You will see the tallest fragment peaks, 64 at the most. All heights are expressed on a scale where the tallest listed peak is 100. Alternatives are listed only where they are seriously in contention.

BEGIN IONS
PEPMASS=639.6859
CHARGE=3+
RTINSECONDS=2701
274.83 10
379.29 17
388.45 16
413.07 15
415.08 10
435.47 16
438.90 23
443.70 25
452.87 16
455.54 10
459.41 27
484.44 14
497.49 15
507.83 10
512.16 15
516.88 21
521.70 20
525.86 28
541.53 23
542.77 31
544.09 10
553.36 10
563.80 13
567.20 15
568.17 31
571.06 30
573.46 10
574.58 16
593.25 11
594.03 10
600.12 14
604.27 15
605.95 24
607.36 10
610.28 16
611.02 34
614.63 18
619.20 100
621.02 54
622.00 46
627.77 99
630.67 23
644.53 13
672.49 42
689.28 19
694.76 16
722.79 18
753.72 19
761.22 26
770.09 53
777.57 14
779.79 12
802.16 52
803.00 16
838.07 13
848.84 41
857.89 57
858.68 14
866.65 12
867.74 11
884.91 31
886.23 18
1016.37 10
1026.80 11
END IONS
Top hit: TTLVDELLKQSDTLNAR
Posterior probability: 99%
Other possibilities: none in contention
Formula: C81H141N23O30 | Backbone bonds with an ion: 9 of 16 | From protein: Large ribosomal subunit assembly factor BipA (bipA, A0A2T5IRC9) | Residues: 21-37 | Taxon: Trichococcus patagoniensis | Residues the ladder does not order: L3-D5, E6-L7, Q10-S11, N15-R17
Fragment matches:
| m/z | ion |
|---|---|
| 689.28 | y(6)+ |
| 452.87 | y(8)++ +QS |
| 516.88 | y(9)++ +K |
| 573.46 | y(10)++ +L |
| 694.76 | y(12)++ +EL |
| 857.89 | y(15)++ +LVD |
| 672.49 | b(12)++ |
| 722.79 | b(13)++ +T |
| 779.79 | b(14)++ +L |

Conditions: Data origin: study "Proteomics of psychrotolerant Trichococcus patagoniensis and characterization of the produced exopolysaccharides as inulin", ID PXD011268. Material from Trichococcus patagoniensis was analysed. Sample conditions: strain: DSM 18806T; material: cells; treatment: growth at 0 °C; extract: French press lysate, in-gel tryptic digest; fraction: gel slice b. enzyme=trypsin. Spectra from LTQ Orbitrap, fragmentation method CID. Fragment tolerance: 0.5 m/z.